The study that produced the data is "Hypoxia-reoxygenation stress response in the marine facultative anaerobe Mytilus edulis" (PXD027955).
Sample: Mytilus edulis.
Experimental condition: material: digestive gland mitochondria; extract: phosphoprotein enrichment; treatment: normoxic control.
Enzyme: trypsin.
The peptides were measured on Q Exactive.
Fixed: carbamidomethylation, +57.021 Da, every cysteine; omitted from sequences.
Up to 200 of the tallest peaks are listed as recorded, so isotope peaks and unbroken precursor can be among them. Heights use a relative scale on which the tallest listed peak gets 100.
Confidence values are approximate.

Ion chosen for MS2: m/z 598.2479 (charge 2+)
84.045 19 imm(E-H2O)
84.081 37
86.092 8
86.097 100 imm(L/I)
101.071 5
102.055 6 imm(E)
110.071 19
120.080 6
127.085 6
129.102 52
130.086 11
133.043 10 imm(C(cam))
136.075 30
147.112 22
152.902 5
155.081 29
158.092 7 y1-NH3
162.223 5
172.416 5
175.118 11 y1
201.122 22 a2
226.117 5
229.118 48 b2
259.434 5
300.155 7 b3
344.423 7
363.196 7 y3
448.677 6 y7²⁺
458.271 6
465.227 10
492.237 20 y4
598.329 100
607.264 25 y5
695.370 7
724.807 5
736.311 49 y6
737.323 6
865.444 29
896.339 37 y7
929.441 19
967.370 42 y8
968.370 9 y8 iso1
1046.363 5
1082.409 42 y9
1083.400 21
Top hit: IDACEDESTR (confident, 99%)
Molecular formula: C45H74N14O22S | Calculated monoisotopic mass: 1194.4823 Da | Share of listed intensity explained: 50% | Backbone bonds with an ion: 8 of 9 | Source protein: Oxysterol-binding protein (MEDL_12000, A0A8S3QKK4) | Protein positions: 129-138 | Taxon: Mytilus edulis | Neutral mass: 1194.481 Da